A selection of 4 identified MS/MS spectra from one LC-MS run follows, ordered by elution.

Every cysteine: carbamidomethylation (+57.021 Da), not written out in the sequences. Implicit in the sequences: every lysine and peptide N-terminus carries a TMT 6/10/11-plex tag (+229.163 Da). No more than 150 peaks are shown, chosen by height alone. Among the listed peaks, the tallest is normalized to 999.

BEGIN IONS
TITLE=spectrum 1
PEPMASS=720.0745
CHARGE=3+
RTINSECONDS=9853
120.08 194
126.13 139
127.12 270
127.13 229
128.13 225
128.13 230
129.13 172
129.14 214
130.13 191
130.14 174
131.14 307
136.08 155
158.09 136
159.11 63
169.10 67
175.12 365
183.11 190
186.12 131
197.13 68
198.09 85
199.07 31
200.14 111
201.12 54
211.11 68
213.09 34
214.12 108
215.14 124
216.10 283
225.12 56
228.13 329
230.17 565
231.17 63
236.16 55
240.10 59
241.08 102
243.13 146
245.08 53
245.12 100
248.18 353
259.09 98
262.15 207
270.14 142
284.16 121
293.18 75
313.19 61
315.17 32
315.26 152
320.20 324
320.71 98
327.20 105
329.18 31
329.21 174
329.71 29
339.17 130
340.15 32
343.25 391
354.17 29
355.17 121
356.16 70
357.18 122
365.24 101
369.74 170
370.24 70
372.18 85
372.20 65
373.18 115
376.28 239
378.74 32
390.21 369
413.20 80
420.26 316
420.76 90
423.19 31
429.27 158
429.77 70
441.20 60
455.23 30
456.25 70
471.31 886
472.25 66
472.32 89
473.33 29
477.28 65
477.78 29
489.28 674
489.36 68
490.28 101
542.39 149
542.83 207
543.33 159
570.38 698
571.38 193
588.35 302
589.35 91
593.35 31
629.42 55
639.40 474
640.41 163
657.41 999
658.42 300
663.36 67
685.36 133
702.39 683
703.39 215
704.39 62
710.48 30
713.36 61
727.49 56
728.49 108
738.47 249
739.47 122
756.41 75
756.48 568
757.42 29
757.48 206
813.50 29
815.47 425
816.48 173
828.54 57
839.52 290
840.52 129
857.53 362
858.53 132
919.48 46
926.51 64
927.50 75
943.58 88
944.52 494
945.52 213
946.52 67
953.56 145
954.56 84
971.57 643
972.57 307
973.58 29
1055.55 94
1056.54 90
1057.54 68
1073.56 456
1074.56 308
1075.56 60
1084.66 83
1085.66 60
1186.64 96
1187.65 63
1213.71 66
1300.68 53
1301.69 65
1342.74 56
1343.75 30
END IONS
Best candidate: IQVSVTNLEELNVVQSR at M+1 (0.99)
Marked peaks: reporter at 126.13 | reporter at 127.12 | reporter at 127.13 | reporter at 128.13 | reporter at 128.13 | reporter at 129.13 | reporter at 129.14 | reporter at 130.13 | reporter at 130.14 | reporter at 131.14 | y1-NH3 at 158.09 | y1 at 175.12 | VT-H2O internal at 183.11 | NV-CO internal at 186.12 | TN-H2O internal at 198.09 | QV-CO internal at 200.14 | VT internal at 201.12 | NV internal at 214.12 | LE-CO internal at 215.14 | TN internal at 216.10 | LE-H2O internal at 225.12 | QV internal at 228.13 | intact tag at 230.17 | intact tag M+1 at 231.17 | EE-H2O internal at 241.08 | LE internal at 243.13 | y2-NH3 at 245.12 | EE internal at 259.09 | y2 at 262.15 | NVV internal at 313.19 | QVS internal at 315.17 | a1 at 315.26 | LNV internal at 327.20 | TNL internal at 329.18 | NLE-H2O internal at 339.17 | b1 at 343.25 | LEE-H2O internal at 354.17 | NLE internal at 357.18 | LEE internal at 372.18 | y3-H2O at 372.20 | y3-NH3 at 373.18 | y3 at 390.21 | ELNV internal at 456.25 | b2 at 471.31 | y4-NH3 at 472.25 | b2 M+1 at 472.32 | y4 at 489.28 | y4 M+1 at 490.28 | a3 at 542.39 | b3 at 570.38 | b3 M+1 at 571.38 | y5 at 588.35 | y5 M+1 at 589.35 | a4 at 629.42 | b4-H2O at 639.40 | b4-H2O M+1 at 640.41 | b4 at 657.41 | b4 M+1 at 658.42 | y6-NH3 at 685.36 | y6 at 702.39 | y6 M+1 at 703.39 | y6 M+2 at 704.39 | a5 at 728.49 | b5-H2O at 738.47 | b5-H2O M+1 at 739.47 | b5 at 756.48 | b5 M+1 at 757.48 | y7 at 815.47 | y7 M+1 at 816.48 | b6-H2O at 839.52 | b6-H2O M+1 at 840.52 | b6 at 857.53 | b6 M+1 at 858.53 | y8-H2O at 926.51 | y8-H2O M+1 at 927.50 | a7 at 943.58 | y8 at 944.52 | y8 M+1 at 945.52 | y8 M+2 at 946.52 | b7-H2O at 953.56 | b7-H2O M+1 at 954.56 | b7 at 971.57 | b7 M+1 at 972.57 | b7 M+2 at 973.58 | y9-H2O at 1055.55 | y9 at 1073.56 | y9 M+1 at 1074.56 | y9 M+2 at 1075.56 | b8 at 1084.66 | b8 M+1 at 1085.66 | y10 at 1186.64 | y10 M+1 at 1187.65 | b9 at 1213.71 | y11 at 1300.68 | y11 M+1 at 1301.69 | b10 at 1342.74 | b10 M+1 at 1343.75

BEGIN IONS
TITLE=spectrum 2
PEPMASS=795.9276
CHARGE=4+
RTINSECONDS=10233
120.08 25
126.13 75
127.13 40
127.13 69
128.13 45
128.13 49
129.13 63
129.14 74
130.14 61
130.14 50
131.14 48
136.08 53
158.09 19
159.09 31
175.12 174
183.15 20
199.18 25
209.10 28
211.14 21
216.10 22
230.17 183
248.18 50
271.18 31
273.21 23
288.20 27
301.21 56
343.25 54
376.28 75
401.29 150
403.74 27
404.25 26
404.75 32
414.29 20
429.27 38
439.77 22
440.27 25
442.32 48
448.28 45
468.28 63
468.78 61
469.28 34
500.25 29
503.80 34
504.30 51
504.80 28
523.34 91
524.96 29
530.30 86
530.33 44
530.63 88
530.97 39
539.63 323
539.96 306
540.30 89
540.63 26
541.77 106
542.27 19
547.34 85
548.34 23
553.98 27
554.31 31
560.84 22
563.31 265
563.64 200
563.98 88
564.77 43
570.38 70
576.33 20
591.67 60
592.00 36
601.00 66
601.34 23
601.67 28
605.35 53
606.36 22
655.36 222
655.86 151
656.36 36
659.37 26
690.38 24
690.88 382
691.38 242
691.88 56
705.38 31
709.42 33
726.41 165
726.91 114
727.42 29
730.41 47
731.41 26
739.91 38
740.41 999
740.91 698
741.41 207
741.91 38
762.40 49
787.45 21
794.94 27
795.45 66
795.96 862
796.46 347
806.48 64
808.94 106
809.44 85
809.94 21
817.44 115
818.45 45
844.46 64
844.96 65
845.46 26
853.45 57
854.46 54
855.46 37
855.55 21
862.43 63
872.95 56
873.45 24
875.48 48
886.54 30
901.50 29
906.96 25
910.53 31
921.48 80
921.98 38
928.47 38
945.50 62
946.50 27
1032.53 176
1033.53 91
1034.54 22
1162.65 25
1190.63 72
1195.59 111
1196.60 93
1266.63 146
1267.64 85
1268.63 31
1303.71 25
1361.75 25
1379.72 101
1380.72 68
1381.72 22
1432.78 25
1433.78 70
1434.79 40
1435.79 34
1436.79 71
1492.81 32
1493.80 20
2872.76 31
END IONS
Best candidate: LVQPQDRQDAVHAILAYSQSAEELLR at M+1 (0.99)
Marked peaks: reporter at 126.13 | reporter at 127.13 | reporter at 127.13 | reporter at 128.13 | reporter at 128.13 | reporter at 129.13 | reporter at 129.14 | reporter at 130.14 | reporter at 130.14 | reporter at 131.14 | imm. Y at 136.08 | y1-NH3 at 158.09 | y1 at 175.12 | HA internal at 209.10 | SQ internal at 216.10 | intact tag at 230.17 | y2-NH3 at 271.18 | y2 at 288.20 | b1 at 343.25 | y3 at 401.29 | b2 at 442.32 | y4 at 530.33 | b12^3 at 539.63 | b12^3 M+1 at 539.96 | b12^3 M+2 at 540.30 | b12^3 M+3 at 540.63 | b13^3 at 563.31 | b13^3 M+1 at 563.64 | b13^3 M+2 at 563.98 | b3 at 570.38 | b14^3 at 601.00 | b14^3 M+1 at 601.34 | b14^3 M+2 at 601.67 | b9^2 at 655.36 | b9^2 M+1 at 655.86 | b9^2 M+2 at 656.36 | y5 at 659.37 | b10^2 at 690.88 | b10^2 M+1 at 691.38 | b10^2 M+2 at 691.88 | y6 at 730.41 | y6 M+1 at 731.41 | b11^2 at 740.41 | b11^2 M+1 at 740.91 | b11^2 M+2 at 741.41 | b11^2 M+3 at 741.91 | b12^2 at 808.94 | b12^2 M+1 at 809.44 | b12^2 M+2 at 809.94 | y7 at 817.44 | y7 M+1 at 818.45 | b13^2 at 844.46 | b13^2 M+1 at 844.96 | b13^2 M+2 at 845.46 | b6 at 910.53 | y8-NH3 at 928.47 | y8 at 945.50 | y8 M+1 at 946.50 | y9 at 1032.53 | y9 M+1 at 1033.53 | y9 M+2 at 1034.54 | y10 at 1195.59 | y10 M+1 at 1196.60 | y11 at 1266.63 | y11 M+1 at 1267.64 | y11 M+2 at 1268.63 | y12 at 1379.72 | y12 M+1 at 1380.72 | y12 M+2 at 1381.72 | y13 at 1492.81

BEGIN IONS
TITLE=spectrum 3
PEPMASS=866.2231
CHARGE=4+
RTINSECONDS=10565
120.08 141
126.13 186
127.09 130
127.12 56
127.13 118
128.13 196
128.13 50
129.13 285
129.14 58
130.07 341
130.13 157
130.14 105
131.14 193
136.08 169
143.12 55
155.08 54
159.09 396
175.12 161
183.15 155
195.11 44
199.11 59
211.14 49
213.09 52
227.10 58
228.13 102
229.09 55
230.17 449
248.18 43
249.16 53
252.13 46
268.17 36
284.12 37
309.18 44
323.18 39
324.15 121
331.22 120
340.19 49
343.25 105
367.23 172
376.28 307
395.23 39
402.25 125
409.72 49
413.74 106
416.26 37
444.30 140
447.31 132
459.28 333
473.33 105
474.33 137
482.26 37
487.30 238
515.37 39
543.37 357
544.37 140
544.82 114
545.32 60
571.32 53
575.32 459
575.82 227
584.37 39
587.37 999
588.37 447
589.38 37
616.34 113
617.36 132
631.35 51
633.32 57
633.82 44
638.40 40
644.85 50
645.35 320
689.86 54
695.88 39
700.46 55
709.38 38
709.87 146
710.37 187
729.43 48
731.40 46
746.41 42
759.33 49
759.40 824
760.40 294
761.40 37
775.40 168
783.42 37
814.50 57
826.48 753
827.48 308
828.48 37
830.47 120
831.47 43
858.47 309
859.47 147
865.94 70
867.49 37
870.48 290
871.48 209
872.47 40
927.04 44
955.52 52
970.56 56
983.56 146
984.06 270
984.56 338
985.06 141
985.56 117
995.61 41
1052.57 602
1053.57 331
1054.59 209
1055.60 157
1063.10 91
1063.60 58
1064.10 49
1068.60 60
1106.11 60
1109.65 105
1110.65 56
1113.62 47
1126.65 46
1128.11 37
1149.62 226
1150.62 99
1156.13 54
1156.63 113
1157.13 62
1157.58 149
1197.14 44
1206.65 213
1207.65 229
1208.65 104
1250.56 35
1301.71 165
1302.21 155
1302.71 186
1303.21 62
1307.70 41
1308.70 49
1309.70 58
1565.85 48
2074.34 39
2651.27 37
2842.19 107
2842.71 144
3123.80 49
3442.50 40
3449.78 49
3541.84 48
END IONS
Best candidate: TAGWNVPIGTLRPFLNWTGPPEPIEAAVAR at M+2 (0.99)
Marked peaks: imm. F at 120.08 | reporter at 126.13 | GP-CO internal at 127.09 | reporter at 127.12 | reporter at 127.13 | reporter at 128.13 | reporter at 128.13 | reporter at 129.13 | reporter at 129.14 | reporter at 130.13 | reporter at 130.14 | reporter at 131.14 | GP internal at 155.08 | imm. W at 159.09 | y1 at 175.12 | PI-CO internal at 183.15 | PP internal at 195.11 | PE-CO internal at 199.11 | PI internal at 211.14 | PE internal at 227.10 | LN internal at 228.13 | intact tag at 230.17 | GPP internal at 252.13 | PIG internal at 268.17 | PPE internal at 324.15 | b1 at 331.22 | EPI internal at 340.19 | VPIG internal at 367.23 | b2 at 402.25 | y8^2 at 413.74 | y4 at 416.26 | b3 at 459.28 | PIEAA internal at 482.26 | y5 at 487.30 | y11^2 at 575.32 | y11^2 M+1 at 575.82 | y6 at 616.34 | a4 at 617.36 | PIGTLR internal at 638.40 | b4 at 645.35 | y7 at 729.43 | a5 at 731.40 | b5 at 759.40 | b5 M+1 at 760.40 | b5 M+2 at 761.40 | y8 at 826.48 | y8 M+1 at 827.48 | y8 M+2 at 828.48 | a6 at 830.47 | a6 M+1 at 831.47 | b6 at 858.47 | b6 M+1 at 859.47 | b15^2 at 927.04 | b7 at 955.52 | b16^2 at 984.06 | b16^2 M+1 at 984.56 | b16^2 M+2 at 985.06 | b16^2 M+3 at 985.56 | y10 at 1052.57 | y10 M+1 at 1053.57 | y10 M+2 at 1054.59 | b8 at 1068.60 | y11 at 1149.62 | y11 M+1 at 1150.62 | b19^2 at 1156.13 | b19^2 M+1 at 1156.63 | b19^2 M+2 at 1157.13 | y12 at 1206.65 | y12 M+1 at 1207.65 | y12 M+2 at 1208.65 | y24^2 at 1301.71 | y24^2 M+1 at 1302.21 | y24^2 M+2 at 1302.71 | y24^2 M+3 at 1303.21 | y13 at 1307.70 | b22-H2O^2 at 1308.70

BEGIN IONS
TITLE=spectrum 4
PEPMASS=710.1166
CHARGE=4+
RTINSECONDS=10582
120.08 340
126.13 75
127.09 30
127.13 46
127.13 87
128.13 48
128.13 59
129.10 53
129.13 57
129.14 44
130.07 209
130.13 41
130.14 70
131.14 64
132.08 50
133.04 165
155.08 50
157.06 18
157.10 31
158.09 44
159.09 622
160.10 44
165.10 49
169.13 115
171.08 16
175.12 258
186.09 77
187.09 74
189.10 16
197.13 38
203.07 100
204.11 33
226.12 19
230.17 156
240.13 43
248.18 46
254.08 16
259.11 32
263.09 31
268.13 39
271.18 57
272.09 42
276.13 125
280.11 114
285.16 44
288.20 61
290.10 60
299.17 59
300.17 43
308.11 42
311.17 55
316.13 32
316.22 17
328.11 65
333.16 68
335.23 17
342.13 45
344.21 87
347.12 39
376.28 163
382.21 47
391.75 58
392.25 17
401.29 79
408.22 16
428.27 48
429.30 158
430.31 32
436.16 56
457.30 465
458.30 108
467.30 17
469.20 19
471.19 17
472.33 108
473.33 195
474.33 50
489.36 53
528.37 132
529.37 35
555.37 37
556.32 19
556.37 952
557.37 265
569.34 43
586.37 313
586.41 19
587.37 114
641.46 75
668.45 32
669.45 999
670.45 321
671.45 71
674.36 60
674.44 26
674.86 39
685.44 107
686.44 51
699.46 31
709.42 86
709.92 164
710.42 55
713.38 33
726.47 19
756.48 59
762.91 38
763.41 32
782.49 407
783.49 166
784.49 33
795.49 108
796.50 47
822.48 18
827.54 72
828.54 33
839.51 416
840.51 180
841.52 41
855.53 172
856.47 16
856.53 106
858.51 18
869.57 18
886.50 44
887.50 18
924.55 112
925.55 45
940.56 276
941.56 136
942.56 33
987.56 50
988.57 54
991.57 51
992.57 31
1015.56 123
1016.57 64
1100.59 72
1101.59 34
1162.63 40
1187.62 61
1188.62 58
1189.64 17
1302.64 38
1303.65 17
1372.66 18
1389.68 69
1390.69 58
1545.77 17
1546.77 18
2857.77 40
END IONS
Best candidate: GGLVLWCFQGVSDSCTGPVNALIR at M+2 (0.98)
Marked peaks: imm. F at 120.08 | reporter at 126.13 | GP-CO internal at 127.09 | reporter at 127.13 | reporter at 127.13 | reporter at 128.13 | reporter at 128.13 | GV-CO internal at 129.10 | reporter at 129.13 | reporter at 129.14 | reporter at 130.13 | reporter at 130.14 | reporter at 131.14 | imm. C(cam) at 133.04 | GP internal at 155.08 | GV internal at 157.10 | y1-NH3 at 158.09 | imm. W at 159.09 | imm. W M+1 at 160.10 | PV-CO internal at 169.13 | y1 at 175.12 | QG internal at 186.09 | PV internal at 197.13 | SD internal at 203.07 | intact tag at 230.17 | y2-NH3 at 271.18 | SDS-H2O internal at 272.09 | FQ internal at 276.13 | CF-CO internal at 280.11 | QGV internal at 285.16 | y2 at 288.20 | SDS internal at 290.10 | NAL internal at 299.17 | LW internal at 300.17 | CF internal at 308.11 | PVN internal at 311.17 | a2 at 316.22 | FQG internal at 333.16 | b2 at 344.21 | WC internal at 347.12 | PVNA internal at 382.21 | y7^2 at 391.75 | y7^2 M+1 at 392.25 | y3 at 401.29 | a3 at 429.30 | a3 M+1 at 430.31 | CFQ internal at 436.16 | b3 at 457.30 | b3 M+1 at 458.30 | y4 at 472.33 | a4 at 528.37 | a4 M+1 at 529.37 | b4 at 556.37 | b4 M+1 at 557.37 | y5-NH3 at 569.34 | y5 at 586.37 | y5 M+1 at 587.37 | a5 at 641.46 | b5 at 669.45 | b5 M+1 at 670.45 | b5 M+2 at 671.45 | y6 at 685.44 | y6 M+1 at 686.44 | y7 at 782.49 | y7 M+1 at 783.49 | y7 M+2 at 784.49 | y8-NH3 at 822.48 | a6 at 827.54 | a6 M+1 at 828.54 | y8 at 839.51 | y8 M+1 at 840.51 | y8 M+2 at 841.52 | b6 at 855.53 | b6 M+1 at 856.53 | y9 at 940.56 | y9 M+1 at 941.56 | y9 M+2 at 942.56 | a7 at 987.56 | a7 M+1 at 988.57 | b7 at 1015.56 | b7 M+1 at 1016.57 | y10 at 1100.59 | y10 M+1 at 1101.59 | b8 at 1162.63 | y11 at 1187.62 | y11 M+1 at 1188.62 | y12 at 1302.64 | y12 M+1 at 1303.65 | y13-NH3 at 1372.66 | y13 at 1389.68 | y13 M+1 at 1390.69 | y15 at 1545.77 | y15 M+1 at 1546.77

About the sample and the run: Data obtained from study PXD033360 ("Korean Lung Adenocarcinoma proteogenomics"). The sample analysed here came from Homo sapiens. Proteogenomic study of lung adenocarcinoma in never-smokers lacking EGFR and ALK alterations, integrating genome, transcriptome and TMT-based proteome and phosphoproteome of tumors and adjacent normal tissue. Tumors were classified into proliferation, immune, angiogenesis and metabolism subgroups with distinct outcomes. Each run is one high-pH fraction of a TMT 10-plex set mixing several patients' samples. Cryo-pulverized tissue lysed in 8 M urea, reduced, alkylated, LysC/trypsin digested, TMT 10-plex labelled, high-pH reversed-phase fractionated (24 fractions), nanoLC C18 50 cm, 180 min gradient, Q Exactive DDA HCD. The sample: material: lung tissue; clinical group: never-smoker lung adenocarcinoma without EGFR or ALK alteration; extract: tryptic peptides, high-pH reversed-phase fraction, global proteome; fraction: 23. Digestion: trypsin. Instrument = Q Exactive; fragmentation = HCD.